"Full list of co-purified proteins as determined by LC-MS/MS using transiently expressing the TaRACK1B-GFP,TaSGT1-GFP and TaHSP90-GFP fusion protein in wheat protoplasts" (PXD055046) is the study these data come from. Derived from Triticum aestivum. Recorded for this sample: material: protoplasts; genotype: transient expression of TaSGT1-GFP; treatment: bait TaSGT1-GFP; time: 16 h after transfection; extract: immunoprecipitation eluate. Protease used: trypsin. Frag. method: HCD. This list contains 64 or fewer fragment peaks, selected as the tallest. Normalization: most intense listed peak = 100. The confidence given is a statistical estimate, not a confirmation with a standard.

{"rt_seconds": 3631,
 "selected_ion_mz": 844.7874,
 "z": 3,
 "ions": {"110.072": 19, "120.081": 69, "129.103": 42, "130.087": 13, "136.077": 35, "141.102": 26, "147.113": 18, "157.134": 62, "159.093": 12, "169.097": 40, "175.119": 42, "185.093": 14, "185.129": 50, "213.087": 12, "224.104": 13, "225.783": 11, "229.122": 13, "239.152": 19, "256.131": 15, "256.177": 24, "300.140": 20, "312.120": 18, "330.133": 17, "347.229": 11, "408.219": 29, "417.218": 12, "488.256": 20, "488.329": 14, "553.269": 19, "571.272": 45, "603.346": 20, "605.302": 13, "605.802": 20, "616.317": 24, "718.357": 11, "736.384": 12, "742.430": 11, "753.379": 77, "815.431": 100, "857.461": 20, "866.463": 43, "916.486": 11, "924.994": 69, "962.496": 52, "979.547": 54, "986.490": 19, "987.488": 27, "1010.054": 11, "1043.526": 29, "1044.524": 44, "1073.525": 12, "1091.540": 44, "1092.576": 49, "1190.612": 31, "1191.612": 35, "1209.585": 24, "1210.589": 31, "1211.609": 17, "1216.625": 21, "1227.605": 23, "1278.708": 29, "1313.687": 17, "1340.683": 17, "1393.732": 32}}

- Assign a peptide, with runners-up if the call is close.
  ALEEAGLPASSIDWLLLHQANQR
Assignment confidence: fairly confident, 90%

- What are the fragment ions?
  y1 = 175.119, y3 = 417.218, y4 = 488.256, y5 = 616.317, y6 = 753.379, y7 = 866.463, y8 = 979.547, y10 = 1278.708, y11 = 1393.732, y16++ = 924.994, y18++ = 1010.054, b2 = 185.129, b6 = 571.272, y16-NH3++ = 916.486, b6-H2O = 553.269, a2 = 157.134, int(PAS) = 256.131, int(EEA-H2O) = 312.120, int(EEA) = 330.133, immonium H = 110.072, immonium W = 159.093
Apparently also in the isolation window: VRPLFEDEGPSIVEFPDDVTLR (3+), giving b2 = 256.177, y5 = 603.346, b6 = 742.430, y7 = 815.431, y8 = 962.496, b8 = 986.490, y9 = 1091.540, y10 = 1190.612, b11 = 1227.605, b12 = 1340.683